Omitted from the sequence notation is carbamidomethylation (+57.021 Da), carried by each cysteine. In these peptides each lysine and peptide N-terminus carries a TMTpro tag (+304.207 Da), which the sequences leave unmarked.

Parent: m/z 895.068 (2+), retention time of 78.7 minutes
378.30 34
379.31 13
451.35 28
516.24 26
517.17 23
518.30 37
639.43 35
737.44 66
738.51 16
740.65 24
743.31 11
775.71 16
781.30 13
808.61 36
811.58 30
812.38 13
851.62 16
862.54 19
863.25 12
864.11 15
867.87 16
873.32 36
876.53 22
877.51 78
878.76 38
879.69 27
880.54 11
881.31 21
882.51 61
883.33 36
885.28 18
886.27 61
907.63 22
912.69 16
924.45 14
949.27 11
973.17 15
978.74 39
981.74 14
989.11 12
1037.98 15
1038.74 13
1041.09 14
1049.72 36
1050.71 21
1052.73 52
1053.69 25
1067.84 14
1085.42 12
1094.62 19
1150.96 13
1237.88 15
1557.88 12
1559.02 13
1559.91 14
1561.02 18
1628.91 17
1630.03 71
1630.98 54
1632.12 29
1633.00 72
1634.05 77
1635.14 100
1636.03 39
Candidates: {"KAVAATSTK": 0.99}
Bond coverage: 8 of 8
Neutral mass: 1788.121 Da
Fragment annotation:
| m/z | ion |
|---|---|
| 737.44 | b1 |
| 886.27 | precursor-H2O++ |
| 882.51 | y6 |
| 1052.73 | y8 |
| 978.74 | b4 |
| 1049.72 | b5 |
| 808.61 | b2 |
| 883.33 | y6 isotope |
| 639.43 | y3 |
| 811.58 | y5 |
| 451.35 | y1 |
| 1053.69 | y8 isotope |
| 907.63 | b3 |
| 1050.71 | b5 isotope |
| 738.51 | b1 isotope |
| 1237.88 | b7 |
| 981.74 | y7 |
| 812.38 | y5 isotope |

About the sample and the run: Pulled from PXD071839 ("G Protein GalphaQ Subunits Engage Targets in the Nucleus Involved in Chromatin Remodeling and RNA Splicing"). organism=Homo sapiens. Conditions of this sample: strain: HEK293A; material: cells; extract: streptavidin pulldown of biotinylated proteins; multiplexed conditions: Galphaq(Q209L)-TurboID, Galphaq(wild type)-TurboID, TurboID-CaaX control. The proteins underwent trypsin digestion. How were the spectra acquired? On Orbitrap Fusion, using CID. MS2 resolution: low (0.5 m/z tolerance).